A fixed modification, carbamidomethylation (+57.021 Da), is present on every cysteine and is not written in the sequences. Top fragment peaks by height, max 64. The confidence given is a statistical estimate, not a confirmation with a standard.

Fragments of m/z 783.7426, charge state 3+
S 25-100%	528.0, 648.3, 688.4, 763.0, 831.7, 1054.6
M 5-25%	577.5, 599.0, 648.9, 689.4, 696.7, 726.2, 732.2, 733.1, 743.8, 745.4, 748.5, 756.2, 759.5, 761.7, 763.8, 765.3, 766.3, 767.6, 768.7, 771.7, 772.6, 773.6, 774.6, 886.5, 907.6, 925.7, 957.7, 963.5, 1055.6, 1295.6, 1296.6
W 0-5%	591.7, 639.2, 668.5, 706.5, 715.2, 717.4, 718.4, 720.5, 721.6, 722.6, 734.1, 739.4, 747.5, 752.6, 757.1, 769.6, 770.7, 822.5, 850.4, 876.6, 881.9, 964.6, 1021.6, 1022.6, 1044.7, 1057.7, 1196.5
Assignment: ELLQDHSMLEVPAVVPELSSR
Estimated confidence: 0.90
Modifications: none | Chemical formula: C102H169N27O34S | Calculated mass: 2348.2046 Da | Backbone bonds with an ion: 6 of 20 | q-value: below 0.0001
Marked peaks:
y10^2+: 528.0
y11^2+: 577.5
b10^2+: 599.0
b11^2+: 648.3
y6: 688.4
b6-18: 718.4
b13^2+: 732.2
b15^2+: 831.7
y8: 886.5
y9: 957.7
b19^2+: 1044.7
y10: 1054.6
y10 iso1: 1055.6
b10: 1196.5
b11: 1295.6
b11 iso1: 1296.6

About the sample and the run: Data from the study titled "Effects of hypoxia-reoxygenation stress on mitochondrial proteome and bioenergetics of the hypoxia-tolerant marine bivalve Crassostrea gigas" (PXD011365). The sample was obtained from Magallana gigas. Sample details: material: gill mitochondria; extract: phosphoprotein-enriched mitochondrial proteins. The sample was digested using trypsin. Fragment tolerance: 0.5 m/z.